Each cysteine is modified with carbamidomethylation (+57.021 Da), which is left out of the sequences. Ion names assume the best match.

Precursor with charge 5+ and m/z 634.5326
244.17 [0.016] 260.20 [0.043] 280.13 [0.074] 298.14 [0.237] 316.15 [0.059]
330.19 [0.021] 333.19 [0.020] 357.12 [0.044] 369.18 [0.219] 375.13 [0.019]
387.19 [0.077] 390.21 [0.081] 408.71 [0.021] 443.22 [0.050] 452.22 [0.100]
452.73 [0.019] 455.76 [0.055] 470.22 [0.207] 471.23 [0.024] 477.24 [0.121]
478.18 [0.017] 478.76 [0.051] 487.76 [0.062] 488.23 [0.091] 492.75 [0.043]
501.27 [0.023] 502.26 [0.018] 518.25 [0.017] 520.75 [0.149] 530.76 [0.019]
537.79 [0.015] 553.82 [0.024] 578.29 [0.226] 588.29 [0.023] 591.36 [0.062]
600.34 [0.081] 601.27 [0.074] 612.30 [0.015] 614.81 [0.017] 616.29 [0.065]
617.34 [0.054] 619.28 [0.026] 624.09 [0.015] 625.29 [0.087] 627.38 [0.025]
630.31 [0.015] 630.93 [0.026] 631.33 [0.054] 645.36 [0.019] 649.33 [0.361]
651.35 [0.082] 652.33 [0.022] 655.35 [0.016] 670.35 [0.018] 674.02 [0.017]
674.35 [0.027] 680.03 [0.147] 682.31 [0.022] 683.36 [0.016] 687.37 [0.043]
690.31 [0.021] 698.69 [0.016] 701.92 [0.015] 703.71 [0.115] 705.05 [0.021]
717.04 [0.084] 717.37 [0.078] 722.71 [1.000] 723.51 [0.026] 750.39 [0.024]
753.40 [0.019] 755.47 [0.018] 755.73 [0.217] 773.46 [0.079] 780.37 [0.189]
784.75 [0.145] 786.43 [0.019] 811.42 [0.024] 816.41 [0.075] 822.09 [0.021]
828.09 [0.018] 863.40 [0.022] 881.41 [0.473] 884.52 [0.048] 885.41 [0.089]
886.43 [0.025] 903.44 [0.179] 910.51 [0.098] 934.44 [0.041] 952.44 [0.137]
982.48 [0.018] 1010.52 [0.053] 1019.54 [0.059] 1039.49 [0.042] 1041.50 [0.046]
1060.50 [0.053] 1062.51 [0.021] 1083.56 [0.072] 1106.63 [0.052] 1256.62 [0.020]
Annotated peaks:
260.20: y2 +LK
645.36: y5 +QEQ
773.46: y6 +K
910.51: y7 +H
455.76: y7++
1106.63: y9 +PV
553.82: y9++
1019.54: y17++
680.03: y17+++
703.71: y18+++ +A
1083.56: y19++ +G
722.71: y19+++
755.73: y20+++ +V
784.75: y21+++ +S
501.27: b4
600.34: b5 +V
687.37: b6 +S
816.41: b7 +E
408.71: b7++
903.44: b8 +S
452.22: b8++
1010.52: y17-H2O++
670.35: b6-NH3
443.22: b8-H2O++
492.75: b9-H2O++
1256.62: b13-H2O
630.93: precursor-NH3^5
298.14: internal-VSE-H2O
316.15: internal-VSE
Candidate peptides:
1. KKEDVSESVGASGQRPVFCPVHKQEQLK isolated at M+1	90%
Modifications: only the fixed ones | Elemental formula: C136H223N41O44S | Monoisotopic mass: 3166.6193 Da | Cleavages seen: 13 of 27 | From protein: E3 ubiquitin-protein ligase TRIM33 (TRIM33, Q9UPN9) | Residues: 258-285 | Taxon: Homo sapiens | Precursor neutral mass: 3167.627 Da (M+1 peak)

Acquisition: Sample source (organism): Homo sapiens. Sample details: strain: U2OS; treatment: untreated; time: 0 h; extract: His10-SUMO-2 conjugate purification (denaturing). Digested with trypsin. Fragmentation used: HCD.